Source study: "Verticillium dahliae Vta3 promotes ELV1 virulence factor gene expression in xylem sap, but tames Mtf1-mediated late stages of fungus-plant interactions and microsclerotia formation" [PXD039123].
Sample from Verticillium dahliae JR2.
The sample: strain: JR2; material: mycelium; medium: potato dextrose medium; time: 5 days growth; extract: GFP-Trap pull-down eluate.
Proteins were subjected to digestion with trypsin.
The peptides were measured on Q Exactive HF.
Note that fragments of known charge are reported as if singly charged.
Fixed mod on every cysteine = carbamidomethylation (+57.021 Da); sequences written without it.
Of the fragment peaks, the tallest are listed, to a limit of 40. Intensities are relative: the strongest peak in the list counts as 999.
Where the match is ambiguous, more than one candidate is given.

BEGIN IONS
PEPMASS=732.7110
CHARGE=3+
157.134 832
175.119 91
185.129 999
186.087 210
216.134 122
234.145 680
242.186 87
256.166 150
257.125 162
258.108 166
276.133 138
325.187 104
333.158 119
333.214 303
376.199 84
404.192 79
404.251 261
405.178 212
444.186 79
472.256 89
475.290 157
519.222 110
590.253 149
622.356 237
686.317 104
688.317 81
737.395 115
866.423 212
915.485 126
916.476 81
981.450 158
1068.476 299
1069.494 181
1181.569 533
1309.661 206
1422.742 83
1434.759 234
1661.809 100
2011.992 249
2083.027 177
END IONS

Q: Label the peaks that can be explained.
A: 157.134 is a(2), 185.129 is b(2), 186.087 is internal-AN, 216.134 is y(2)-H2O, 234.145 is y(2), 242.186 is internal-IK, 256.166 is b(3), 257.125 is internal-AAN, 258.108 is internal-QE, 276.133 is internal-FQ, 333.158 is internal-ANF, 333.214 is y(3), 404.192 is internal-AANF, 404.251 is y(4), 405.178 is internal-FQE, 475.290 is y(5), 519.222 is internal-NFQE, 622.356 is y(6), 737.395 is y(7), 866.423 is y(8), 981.450 is y(9), 1068.476 is y(10), 1181.569 is y(11), 1309.661 is y(12), 1422.742 is y(13), 2011.992 is y(18), 2083.027 is y(19)

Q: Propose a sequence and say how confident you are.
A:
#1 IAANFQEIKLSDEDFAAVSK: 99%

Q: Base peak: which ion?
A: m/z 185.129 represents b(2), namely the first 2 residues (IA), charge 1+.

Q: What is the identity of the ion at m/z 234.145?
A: m/z 234.145, ion y(2), the last 2 residues (SK), charge 1+.

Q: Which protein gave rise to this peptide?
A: NADP-dependent oxidoreductase domain-containing protein (VDGE_30692, A0A444RKT9), residues 273 to 292 (not unique: other genes encoding it, 1).

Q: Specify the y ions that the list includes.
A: y2, y3, y4, y5, y6, y7, y8, y9, y10, y11, y12, y13, y18 and y19.